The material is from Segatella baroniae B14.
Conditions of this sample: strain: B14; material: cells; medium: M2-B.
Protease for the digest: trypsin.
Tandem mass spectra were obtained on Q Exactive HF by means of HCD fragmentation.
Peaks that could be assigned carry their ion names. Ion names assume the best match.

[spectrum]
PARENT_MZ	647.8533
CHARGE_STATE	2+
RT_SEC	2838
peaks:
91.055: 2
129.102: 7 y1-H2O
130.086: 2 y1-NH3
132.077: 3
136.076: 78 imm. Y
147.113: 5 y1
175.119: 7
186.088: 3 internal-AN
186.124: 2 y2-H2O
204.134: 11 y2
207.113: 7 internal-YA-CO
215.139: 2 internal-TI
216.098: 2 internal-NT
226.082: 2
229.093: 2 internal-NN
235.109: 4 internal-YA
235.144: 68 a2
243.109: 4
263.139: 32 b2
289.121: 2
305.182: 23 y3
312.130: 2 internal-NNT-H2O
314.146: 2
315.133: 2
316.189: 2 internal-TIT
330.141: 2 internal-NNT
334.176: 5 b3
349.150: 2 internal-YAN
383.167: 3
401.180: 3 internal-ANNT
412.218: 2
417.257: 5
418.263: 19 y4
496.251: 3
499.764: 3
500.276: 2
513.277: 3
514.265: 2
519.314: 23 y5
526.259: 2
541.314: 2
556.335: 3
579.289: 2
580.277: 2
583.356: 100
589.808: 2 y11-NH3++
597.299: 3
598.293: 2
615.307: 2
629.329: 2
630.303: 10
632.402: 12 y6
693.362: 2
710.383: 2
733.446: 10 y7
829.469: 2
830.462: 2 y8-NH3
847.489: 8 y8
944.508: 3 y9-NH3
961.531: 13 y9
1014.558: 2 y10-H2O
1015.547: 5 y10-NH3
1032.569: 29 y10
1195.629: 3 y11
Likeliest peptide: VYANNTITITGK
Estimated confidence: 99%
Close rivals: n/a
Molecular formula: C57H95N15O19
Bond coverage: 11 of 11
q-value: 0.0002
Taxon: Segatella baroniae